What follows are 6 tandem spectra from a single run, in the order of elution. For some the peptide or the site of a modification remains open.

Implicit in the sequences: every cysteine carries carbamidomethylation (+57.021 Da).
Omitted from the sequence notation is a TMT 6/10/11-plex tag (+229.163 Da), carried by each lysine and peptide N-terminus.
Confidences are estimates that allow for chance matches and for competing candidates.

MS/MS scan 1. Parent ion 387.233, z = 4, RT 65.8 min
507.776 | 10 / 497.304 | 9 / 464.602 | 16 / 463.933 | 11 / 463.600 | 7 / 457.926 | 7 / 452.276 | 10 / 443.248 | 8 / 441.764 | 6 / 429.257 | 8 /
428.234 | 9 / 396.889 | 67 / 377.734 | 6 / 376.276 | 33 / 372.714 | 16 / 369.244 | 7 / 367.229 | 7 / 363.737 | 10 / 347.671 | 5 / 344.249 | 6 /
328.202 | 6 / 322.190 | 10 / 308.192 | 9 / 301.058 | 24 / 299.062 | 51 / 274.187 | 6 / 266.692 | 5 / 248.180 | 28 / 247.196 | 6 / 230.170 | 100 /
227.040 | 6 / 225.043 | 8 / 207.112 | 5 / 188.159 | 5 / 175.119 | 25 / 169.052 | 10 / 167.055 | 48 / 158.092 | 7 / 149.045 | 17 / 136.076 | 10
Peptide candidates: {"RQEELERK": "80%", "QREELREK": "5%"}
Different peptides fit this precursor.
Peak labels (top candidate):
y1 +K: 376.28
y2++ +R: 266.69
y5++ +ELE: 452.28
b3++ +RQE: 322.19
b5++ +EL: 443.25
b6++ +E: 507.78
b2-NH3: 497.30
whole tag: 230.17

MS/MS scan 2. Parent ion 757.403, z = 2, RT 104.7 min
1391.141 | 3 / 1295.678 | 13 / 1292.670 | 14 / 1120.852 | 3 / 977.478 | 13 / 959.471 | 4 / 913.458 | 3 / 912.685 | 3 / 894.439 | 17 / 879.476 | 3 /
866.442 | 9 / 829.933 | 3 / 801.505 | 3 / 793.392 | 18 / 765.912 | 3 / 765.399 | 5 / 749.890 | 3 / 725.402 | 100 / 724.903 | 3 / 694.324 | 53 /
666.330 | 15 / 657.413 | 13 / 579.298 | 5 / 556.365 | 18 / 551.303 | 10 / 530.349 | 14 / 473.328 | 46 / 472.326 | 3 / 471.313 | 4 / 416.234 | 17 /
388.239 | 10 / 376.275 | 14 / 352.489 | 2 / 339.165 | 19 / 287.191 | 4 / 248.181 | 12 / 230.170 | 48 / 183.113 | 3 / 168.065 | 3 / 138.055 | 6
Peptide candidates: {"GEYDVTM[+15.9949]PK": "99%"}
From protein: Neuroblast differentiation-associated protein AHNAK (AHNAK, Q09666)
Stretches of unproven order: none
Peak labels:
y1 +K: 376.28
y2 +P: 473.33
b1 +G: 287.19
b2 +E: 416.23
b3 +Y: 579.30
b4 +D: 694.32
b5 +V: 793.39
b6 +T: 894.44
y3-CH4SO: 556.37
y4-CH4SO: 657.41
b7-CH4SO: 977.48
a2: 388.24
a3: 551.30
a4: 666.33
a5: 765.40
a6: 866.44
parent-CH4SO++: 725.40
whole tag: 230.17

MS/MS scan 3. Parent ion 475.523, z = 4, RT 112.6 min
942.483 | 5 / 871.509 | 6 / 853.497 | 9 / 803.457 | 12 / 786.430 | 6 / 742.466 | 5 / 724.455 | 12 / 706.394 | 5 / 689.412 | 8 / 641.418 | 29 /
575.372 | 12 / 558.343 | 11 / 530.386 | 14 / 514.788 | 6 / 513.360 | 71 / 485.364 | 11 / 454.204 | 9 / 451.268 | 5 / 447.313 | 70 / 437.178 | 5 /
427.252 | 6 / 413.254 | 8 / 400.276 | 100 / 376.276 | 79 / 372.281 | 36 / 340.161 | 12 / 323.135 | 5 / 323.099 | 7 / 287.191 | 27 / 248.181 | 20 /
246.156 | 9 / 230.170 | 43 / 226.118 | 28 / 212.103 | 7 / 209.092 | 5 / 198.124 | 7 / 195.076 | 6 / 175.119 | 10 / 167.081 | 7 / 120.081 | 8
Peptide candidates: {"GLLQTEPQNNQAK": "99%"}
From protein: Mitochondrial fission 1 protein (FIS1, Q9Y3D6)
Stretches of unproven order: P7-Q8
Peak labels:
y1 +K: 376.28
y2 +A: 447.31
y3 +Q: 575.37
y4 +N: 689.41
y5 +N: 803.46
y7++ +PQ: 514.79
b1 +G: 287.19
b2 +L: 400.28
b3 +L: 513.36
b4 +Q: 641.42
b5 +T: 742.47
b6 +E: 871.51
y3-NH3: 558.34
y5-NH3: 786.43
b5-H2O: 724.46
b6-H2O: 853.50
a2: 372.28
a3: 485.36
int(PQ-CO): 198.12
int(PQ): 226.12
int(PQN): 340.16
int(PQNN): 454.20
whole tag: 230.17

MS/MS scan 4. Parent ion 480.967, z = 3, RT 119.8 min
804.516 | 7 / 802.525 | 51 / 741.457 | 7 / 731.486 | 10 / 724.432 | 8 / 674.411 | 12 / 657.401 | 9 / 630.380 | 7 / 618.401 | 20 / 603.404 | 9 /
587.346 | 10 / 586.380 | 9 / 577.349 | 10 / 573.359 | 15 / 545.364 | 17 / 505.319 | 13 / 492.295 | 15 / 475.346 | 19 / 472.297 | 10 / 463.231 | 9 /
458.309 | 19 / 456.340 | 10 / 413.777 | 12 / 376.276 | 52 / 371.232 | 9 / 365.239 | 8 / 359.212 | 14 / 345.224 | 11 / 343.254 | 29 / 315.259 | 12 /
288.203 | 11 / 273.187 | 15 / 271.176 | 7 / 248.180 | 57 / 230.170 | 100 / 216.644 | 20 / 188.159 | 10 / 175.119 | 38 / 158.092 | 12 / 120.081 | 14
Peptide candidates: {"RAIGNIELGIR": "99%"}
From protein: Microtubule-associated protein 1B (MAP1B, P46821)
Stretches of unproven order: R1-N5
Peak labels:
y1 +R: 175.12
y2 +I: 288.20
y3 +G: 345.22
y4 +L: 458.31
y5 +E: 587.35
b5: 741.46
b5++: 371.23
b7++ +IE: 492.30
b9++ +LG: 577.35
y1-NH3: 158.09
y2-NH3: 271.18
b5-NH3: 724.43
whole tag: 230.17

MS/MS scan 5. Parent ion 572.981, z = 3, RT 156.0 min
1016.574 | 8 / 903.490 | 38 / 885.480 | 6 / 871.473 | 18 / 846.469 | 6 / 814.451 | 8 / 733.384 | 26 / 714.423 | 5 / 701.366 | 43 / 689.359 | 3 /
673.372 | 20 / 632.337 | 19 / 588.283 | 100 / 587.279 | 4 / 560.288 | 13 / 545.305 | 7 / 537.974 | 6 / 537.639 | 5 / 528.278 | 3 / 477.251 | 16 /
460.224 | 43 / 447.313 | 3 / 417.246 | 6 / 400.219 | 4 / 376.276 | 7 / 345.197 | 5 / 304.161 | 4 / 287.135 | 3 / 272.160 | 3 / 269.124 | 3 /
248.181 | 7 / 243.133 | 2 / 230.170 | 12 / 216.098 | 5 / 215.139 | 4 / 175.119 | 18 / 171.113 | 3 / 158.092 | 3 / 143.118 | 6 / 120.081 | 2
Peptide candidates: {"DDQILGLTSQLER": "99%"}
From protein: TBC1 domain family member 2B (TBC1D2B, Q9UPU7)
Stretches of unproven order: none
Peak labels:
y1 +R: 175.12
y2 +E: 304.16
y3 +L: 417.25
y4 +Q: 545.31
y5 +S: 632.34
y6 +T: 733.38
y7 +L: 846.47
y8 +G: 903.49
y9 +L: 1016.57
b1 +D: 345.20
b2 +D: 460.22
b3 +Q: 588.28
b4 +I: 701.37
b5 +L: 814.45
b6 +G: 871.47
y1-NH3: 158.09
y2-NH3: 287.14
y3-NH3: 400.22
y4-NH3: 528.28
y8-H2O: 885.48
a3: 560.29
a4: 673.37
int(LG-CO): 143.12
int(LG): 171.11
int(LT): 215.14
int(SQ): 216.10
int(LE): 243.13
int(GLT): 272.16
whole tag: 230.17

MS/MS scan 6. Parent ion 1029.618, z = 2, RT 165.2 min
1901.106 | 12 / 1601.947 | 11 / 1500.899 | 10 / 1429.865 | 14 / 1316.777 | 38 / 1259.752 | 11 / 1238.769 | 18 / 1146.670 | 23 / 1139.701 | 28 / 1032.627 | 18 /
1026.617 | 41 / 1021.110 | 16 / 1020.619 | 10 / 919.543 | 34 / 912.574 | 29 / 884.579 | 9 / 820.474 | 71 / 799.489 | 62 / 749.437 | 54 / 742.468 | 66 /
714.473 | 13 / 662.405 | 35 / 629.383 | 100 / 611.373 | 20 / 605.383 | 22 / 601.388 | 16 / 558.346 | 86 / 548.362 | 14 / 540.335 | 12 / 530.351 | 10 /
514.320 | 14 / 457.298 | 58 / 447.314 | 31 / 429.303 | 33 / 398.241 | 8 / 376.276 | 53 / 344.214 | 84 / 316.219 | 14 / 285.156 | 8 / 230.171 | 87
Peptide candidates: {"NLTALGLNLVASGGTAK": "99%"}
From protein: Bifunctional purine biosynthesis protein ATIC (ATIC, P31939)
Stretches of unproven order: none
Peak labels:
y1 +K: 376.28
y2 +A: 447.31
y3 +T: 548.36
y4 +G: 605.38
y5 +G: 662.41
y6 +S: 749.44
y7 +A: 820.47
y8 +V: 919.54
y9 +L: 1032.63
y10 +N: 1146.67
y11 +L: 1259.75
y12 +G: 1316.78
y13 +L: 1429.87
y14 +A: 1500.90
y15 +T: 1601.95
b1 +N: 344.21
b2 +L: 457.30
b3 +T: 558.35
b4 +A: 629.38
b5 +L: 742.47
b6 +G: 799.49
b7 +L: 912.57
b8 +N: 1026.62
b9 +L: 1139.70
b10 +V: 1238.77
b3-H2O: 540.34
b4-H2O: 611.37
a1: 316.22
a2: 429.30
a3: 530.35
a4: 601.39
a5: 714.47
a7: 884.58
parent-H2O++: 1020.62
parent-NH3++: 1021.11
int(GLN): 285.16
int(LGLN): 398.24
whole tag: 230.17

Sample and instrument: This one is from Homo sapiens. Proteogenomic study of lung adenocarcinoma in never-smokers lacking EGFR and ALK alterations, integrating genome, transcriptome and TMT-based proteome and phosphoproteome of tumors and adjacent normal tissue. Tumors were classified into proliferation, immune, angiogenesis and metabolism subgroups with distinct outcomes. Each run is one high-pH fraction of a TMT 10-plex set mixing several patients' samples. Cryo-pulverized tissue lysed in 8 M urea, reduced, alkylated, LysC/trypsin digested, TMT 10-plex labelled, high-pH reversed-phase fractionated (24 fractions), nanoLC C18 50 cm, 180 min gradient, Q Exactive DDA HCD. Sample details: material: lung tissue; clinical group: never-smoker lung adenocarcinoma without EGFR or ALK alteration; extract: tryptic peptides, high-pH reversed-phase fraction, global proteome; fraction: 4. Digestion protease: trypsin. Peptides were fragmented with HCD and the spectra were recorded on Q Exactive.